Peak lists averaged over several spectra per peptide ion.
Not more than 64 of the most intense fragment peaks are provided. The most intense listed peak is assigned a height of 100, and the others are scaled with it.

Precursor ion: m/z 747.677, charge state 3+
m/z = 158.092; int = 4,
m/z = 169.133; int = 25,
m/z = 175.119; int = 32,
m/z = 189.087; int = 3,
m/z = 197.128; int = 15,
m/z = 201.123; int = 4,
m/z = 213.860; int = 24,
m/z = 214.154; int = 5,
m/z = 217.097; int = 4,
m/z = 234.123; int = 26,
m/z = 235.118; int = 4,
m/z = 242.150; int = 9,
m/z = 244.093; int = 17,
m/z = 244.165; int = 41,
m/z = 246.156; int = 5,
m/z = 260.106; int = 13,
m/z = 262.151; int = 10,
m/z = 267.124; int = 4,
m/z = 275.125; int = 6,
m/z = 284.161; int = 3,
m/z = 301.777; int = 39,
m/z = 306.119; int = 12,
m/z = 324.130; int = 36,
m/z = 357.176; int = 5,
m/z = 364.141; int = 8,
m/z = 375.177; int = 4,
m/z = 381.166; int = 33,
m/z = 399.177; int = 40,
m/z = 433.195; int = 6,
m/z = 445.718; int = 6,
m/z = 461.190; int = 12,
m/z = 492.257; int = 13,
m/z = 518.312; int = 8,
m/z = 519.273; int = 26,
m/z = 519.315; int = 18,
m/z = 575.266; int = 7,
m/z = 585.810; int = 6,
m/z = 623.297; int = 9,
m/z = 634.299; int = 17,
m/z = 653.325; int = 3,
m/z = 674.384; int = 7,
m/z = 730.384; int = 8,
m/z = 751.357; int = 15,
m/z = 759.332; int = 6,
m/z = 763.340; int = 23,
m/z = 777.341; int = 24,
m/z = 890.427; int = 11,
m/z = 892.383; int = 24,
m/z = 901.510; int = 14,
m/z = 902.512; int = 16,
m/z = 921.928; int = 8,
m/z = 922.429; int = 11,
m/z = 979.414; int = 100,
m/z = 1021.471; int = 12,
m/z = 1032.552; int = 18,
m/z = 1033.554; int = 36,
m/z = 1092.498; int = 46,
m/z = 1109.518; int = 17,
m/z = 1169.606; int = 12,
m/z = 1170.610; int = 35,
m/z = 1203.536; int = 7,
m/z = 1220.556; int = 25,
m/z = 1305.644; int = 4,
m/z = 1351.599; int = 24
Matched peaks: 175.119 y1+ | 246.156 y2+ | 519.273 y4+ | 634.299 y5+ | 763.340 y6+ | 892.383 y7+ | 979.414 y8+ | 1092.498 y9+ | 1220.556 y10+ | 1351.599 y11+ | 921.928 y16++ | 399.177 b3+ | 777.341 b7+ | 890.427 b8+ | 445.718 b8++ | 1021.471 b9+ | 575.266 b10++ | 158.092 y1-NH3+ | 1203.536 y10-NH3+ | 381.166 b3-H2O+ | 759.332 b7-H2O+ | 623.297 b11-NH3++ | 234.123 a2+ | 201.123 internal IS | 214.154 internal QI-CO | 235.118 internal HP | 242.150 internal QI | 260.106 internal MQ | 492.257 internal PGSHL | 922.429 y16++ iso1
Candidate peptides:
1. NFHPGSHLMQISEEDC[+57.0215]LAR: almost certain, 99%
Modifications: carbamidomethylation on C16
Molecular formula: C94H145N29O31S2
Calculated monoisotopic mass: 2240.0103 Da
Share of listed intensity explained: 54%
Protein: Endonuclease 4 (nfo, P0A6C1)
Protein positions: 107-125
Protein's organism: Escherichia coli
Stretches of unproven order: N1-H3, P4-H7, C16-L17

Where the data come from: The sample originates from Escherichia coli. Fragmentation by HCD.